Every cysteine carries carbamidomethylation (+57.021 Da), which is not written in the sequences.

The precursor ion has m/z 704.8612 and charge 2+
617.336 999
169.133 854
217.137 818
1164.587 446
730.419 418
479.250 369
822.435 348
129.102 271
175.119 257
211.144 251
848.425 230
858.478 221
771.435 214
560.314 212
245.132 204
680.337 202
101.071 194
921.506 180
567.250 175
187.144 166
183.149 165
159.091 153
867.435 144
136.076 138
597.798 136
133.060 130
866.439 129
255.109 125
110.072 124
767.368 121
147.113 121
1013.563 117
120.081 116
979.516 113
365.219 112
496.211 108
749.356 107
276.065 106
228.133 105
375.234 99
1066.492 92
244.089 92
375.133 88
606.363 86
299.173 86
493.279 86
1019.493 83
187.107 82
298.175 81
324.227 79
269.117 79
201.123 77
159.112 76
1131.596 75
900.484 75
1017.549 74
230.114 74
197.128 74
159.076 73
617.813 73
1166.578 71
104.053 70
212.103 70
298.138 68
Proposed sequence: LMGGEVSELQFAK, 99%
PTMs: none | Theoretical neutral mass: 1407.7068 Da | Matched intensity: 28% | Observed mass: 1407.708 Da | Residues whose order the peaks leave open: L1-M2, G3-E5, S7-E8, F11-A12
What each peak is:
- y1, 147.113
- y3, 365.219
- y4, 493.279
- y5, 606.363
- y7, 822.435
- y8, 921.506
- y11, 1164.587
- b2, 245.132
- y1-H2O, 129.102
- y2-NH3, 201.123
- a2, 217.137
- internal MGGE, 375.133
- imm. Q, 101.071
- imm. M, 104.053
- imm. F, 120.081

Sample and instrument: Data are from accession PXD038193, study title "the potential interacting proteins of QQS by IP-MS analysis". Species sampled: Arabidopsis thaliana. Recorded for this sample: material: anthers; time: flower stage 12-15; genotype: wild type; extract: anti-FLAG immunoprecipitation. Digestion was done with trypsin. Precursors were fragmented using HCD; instrument: LTQ.